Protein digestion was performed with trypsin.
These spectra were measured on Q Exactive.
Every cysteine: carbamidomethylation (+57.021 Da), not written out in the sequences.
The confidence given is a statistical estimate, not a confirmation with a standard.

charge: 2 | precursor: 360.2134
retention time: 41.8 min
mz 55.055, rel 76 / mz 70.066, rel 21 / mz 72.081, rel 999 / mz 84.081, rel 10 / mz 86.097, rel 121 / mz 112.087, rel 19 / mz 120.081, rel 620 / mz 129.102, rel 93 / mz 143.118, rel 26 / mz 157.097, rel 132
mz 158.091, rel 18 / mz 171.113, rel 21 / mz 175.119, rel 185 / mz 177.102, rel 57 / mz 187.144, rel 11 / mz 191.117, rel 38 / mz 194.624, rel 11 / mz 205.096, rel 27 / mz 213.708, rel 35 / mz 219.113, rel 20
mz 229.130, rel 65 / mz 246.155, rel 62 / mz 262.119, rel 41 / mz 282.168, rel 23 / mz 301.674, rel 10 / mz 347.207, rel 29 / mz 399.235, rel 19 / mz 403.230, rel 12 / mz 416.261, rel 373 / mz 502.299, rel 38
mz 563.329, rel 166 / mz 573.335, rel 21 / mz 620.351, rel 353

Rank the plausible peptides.
VGFGIAR - 99%

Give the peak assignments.
175.119 y1+, 246.155 y2+, 416.261 y4+, 563.329 y5+, 282.168 y5++, 620.351 y6+, 157.097 b2+, 158.091 y1-NH3+, 229.130 y2-NH3+, 399.235 y4-NH3+, 129.102 a2+, 143.118 GI-CO internal, 171.113 GI internal, 177.102 GF-CO internal, 205.096 GF internal, 262.119 GFG internal, 72.081 imm. V, 86.097 imm. L/I, 112.087 imm. R-NH3, 120.081 imm. F

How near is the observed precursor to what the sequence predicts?
Using the theoretical m/z of 360.2136, one obtains an error of -0.5 ppm.

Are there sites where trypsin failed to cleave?
Zero.

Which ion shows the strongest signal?
That's imm. V at m/z 72.081, in other words the immonium ion of valine.

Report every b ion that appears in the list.
b2.